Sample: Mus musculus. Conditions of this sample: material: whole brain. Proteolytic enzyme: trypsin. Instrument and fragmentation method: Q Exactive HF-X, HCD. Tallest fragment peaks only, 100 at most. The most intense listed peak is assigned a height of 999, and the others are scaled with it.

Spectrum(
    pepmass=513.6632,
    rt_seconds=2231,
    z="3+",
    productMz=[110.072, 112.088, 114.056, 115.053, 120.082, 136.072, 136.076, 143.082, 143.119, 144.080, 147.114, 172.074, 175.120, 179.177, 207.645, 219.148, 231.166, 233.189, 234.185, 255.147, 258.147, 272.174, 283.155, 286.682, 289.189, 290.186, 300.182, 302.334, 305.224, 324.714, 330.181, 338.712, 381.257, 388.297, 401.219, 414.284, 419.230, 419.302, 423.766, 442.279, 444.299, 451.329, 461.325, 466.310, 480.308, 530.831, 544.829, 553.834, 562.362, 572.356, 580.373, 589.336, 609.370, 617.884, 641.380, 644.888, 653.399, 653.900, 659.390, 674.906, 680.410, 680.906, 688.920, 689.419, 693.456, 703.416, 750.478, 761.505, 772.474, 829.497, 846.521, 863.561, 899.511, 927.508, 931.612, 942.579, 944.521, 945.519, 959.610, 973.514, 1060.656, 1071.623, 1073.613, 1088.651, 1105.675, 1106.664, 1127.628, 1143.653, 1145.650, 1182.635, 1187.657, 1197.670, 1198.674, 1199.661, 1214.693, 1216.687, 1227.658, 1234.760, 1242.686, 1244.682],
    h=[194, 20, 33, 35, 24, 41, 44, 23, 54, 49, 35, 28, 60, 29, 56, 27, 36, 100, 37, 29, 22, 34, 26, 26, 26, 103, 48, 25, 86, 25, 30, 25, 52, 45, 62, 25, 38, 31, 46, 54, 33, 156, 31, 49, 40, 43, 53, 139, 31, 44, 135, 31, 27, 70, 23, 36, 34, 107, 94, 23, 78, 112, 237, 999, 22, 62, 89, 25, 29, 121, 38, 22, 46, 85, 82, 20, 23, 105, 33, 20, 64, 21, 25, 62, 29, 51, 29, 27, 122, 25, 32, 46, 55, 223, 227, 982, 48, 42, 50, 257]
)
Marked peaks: 451.329 = y1; 580.373 = y2; 693.456 = y3; 750.478 = y4; 863.561 = y5; 461.325 = b1; 231.166 = b1²⁺; 338.712 = b3²⁺; 846.521 = b5; 423.766 = b5²⁺; 959.610 = b6; 480.308 = b6²⁺; 1088.651 = b7; 544.829 = b7²⁺; 562.362 = y2-H2O; 1060.656 = y7-H2O; 530.831 = y7-H2O²⁺; 572.356 = b2-NH3; 286.682 = b2-NH3²⁺; 659.390 = b3-NH3; 772.474 = b4-NH3; 829.497 = b5-NH3; 942.579 = b6-NH3; 1071.623 = b7-NH3; 931.612 = a6; 112.088 = immonium R-NH3
Possible sequences: {"[+304.2071]-RQSLGIEK[+304.2071]": "90%"}
Modified residues: a TMTpro tag on the N-terminus and a TMTpro tag on K8
Formula: C55[13C]14H121N15[15N]4O19
Precursor error: +15.6 ppm
Matched intensity: 18%
Bonds covered: 6 of 7
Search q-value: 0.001
Protein: Large ribosomal subunit protein mL44 (Mrpl44, Q9CY73)